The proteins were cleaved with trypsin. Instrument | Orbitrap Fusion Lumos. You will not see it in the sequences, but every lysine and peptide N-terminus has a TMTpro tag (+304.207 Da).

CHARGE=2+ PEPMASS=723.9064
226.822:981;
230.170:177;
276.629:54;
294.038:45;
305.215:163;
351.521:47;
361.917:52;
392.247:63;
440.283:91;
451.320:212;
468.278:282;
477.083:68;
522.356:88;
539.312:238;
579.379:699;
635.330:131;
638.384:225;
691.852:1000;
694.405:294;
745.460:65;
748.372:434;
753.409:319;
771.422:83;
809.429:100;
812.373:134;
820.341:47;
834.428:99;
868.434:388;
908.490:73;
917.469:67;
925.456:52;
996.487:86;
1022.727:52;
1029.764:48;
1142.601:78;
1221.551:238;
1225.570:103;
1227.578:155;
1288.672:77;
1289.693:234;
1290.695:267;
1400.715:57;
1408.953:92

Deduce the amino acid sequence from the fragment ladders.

The precursor, m/z 723.9064 with charge state 2+, has neutral mass 1445.798 Da.

y ions read from the C-terminal end; the starting point is water plus a proton (19.018):
y1 451.320: +432.302 = K(+304.21)
y2 522.356: +71.036 = A
y3 579.379: +57.023 = G
y4 694.405: +115.026 = tentatively D
y5 809.429: +115.024 = D
y6 908.490: +99.061 = V
What remains between the final y ion and the whole peptide (MH+)? 538.32 = possibly A + Y, or F + S, or H + P, after taking off the terminal +304.21 (order not shown)

b-ion ladder, read starting at the N-terminus, from a single proton (1.007):
b1 468.278: +467.271 = Y with the terminal +304.21
b2 539.312: +71.034 = A
b3 638.384: +99.072 = V
b4 753.409: +115.025 = D
b5 868.434: +115.025 = tentatively D
b6 925.456: +57.022 = G
b7 996.487: +71.031 = A
From the last b ion to the whole peptide (MH+ - H2O): 432.31 = K(+304.21)

Together the steps give YAVD[115.025]GAK, with each open stretch written as its mass.

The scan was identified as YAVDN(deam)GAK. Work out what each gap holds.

Gap 115.025 -> N(deam) (115.027)
Total: 1445.801 Da calculated, 1445.798 Da from the precursor.

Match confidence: secure, 99%
Ions assigned: [(451.320, "y1"), (522.356, "y2"), (579.379, "y3"), (694.405, "y4"), (809.429, "y5"), (908.490, "y6"), (468.278, "b1"), (539.312, "b2"), (638.384, "b3"), (753.409, "b4"), (868.434, "b5"), (925.456, "b6"), (996.487, "b7"), (440.283, "a1"), (305.215, "cleaved tag")]